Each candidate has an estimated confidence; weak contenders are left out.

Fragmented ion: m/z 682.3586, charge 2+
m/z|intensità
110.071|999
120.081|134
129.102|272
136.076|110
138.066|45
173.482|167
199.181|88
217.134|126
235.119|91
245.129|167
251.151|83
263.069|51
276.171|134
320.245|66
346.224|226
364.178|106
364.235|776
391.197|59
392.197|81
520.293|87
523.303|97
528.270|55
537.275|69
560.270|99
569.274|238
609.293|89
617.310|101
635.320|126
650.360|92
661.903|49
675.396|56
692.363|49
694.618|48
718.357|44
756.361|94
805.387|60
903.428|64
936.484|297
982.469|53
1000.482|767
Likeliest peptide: LLHPFFKDM(+15.99)SL 99%
Modified residues: oxidation on M9
Molecular formula: C65H98N14O16S
Backbone bonds with an ion: 5 of 10
Protein's organism: Homo sapiens
Stretches of unproven order: K7-L11
Fragment matches: 110.071 imm H, 120.081 imm F, 199.181 a2, 217.134 int. PF-CO, 235.119 int. HP, 245.129 int. PF, 251.151 int. LH, 263.069 int. DM(+15.99), 276.171 int. FK, 346.224 b3-H2O, 364.235 b3, 391.197 int. FKD, 392.197 int. PFF, 520.293 int. PFFK, 537.275 y9-CH4SO^2, 560.270 y9-H2O^2, 569.274 y9^2, 609.293 y5, 635.320 int. PFFKD, 650.360 p-CH4SO^2, 692.363 y6-CH4SO, 756.361 y6, 903.428 y7, 936.484 y8-CH4SO, 982.469 y8-H2O, 1000.482 y8

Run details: organism=Homo sapiens. Sample details: run type: fraction series; strain: SK-N-MC expressing HLA-A*02:01; material: cells; health: Ewing sarcoma; treatment: interferon gamma; dose: 100 IU/mL; time: 24 h; extract: HLA class I peptides (bb7.2 immunoprecipitation); fraction: 5. No protease was added before measurement. Mass spectrometer Orbitrap Fusion, fragmentation HCD.